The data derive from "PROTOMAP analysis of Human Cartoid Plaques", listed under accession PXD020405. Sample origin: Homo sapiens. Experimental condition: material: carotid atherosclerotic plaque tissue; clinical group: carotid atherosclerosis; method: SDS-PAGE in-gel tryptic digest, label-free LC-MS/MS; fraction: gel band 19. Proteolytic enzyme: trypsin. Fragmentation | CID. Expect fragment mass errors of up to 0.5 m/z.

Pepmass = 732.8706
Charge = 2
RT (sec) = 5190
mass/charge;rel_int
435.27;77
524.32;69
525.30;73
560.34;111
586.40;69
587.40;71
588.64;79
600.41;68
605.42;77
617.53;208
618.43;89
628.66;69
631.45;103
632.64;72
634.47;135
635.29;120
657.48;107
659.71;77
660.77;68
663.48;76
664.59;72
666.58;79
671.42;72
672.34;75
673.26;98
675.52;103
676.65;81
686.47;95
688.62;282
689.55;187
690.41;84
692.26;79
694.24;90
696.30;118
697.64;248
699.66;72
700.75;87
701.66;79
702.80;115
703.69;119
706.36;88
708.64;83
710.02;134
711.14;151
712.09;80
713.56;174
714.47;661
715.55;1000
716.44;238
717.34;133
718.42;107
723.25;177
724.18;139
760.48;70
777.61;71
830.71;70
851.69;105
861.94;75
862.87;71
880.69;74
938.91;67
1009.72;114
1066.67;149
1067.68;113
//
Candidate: LGEVNTYAGD[+57.0215]LQK
Chance of being right: 35%
Fragment matches: 688.62: y(6); 617.53: y(5); 1066.67: y(9); 1067.68: y(9) iso1; 560.34: y(4); 851.69: y(7); 618.43: y(5) iso1; 671.42: y(6)-17; 777.61: b(7); 760.48: b(7)-17; 830.71: b(8)-18; 600.41: y(5)-17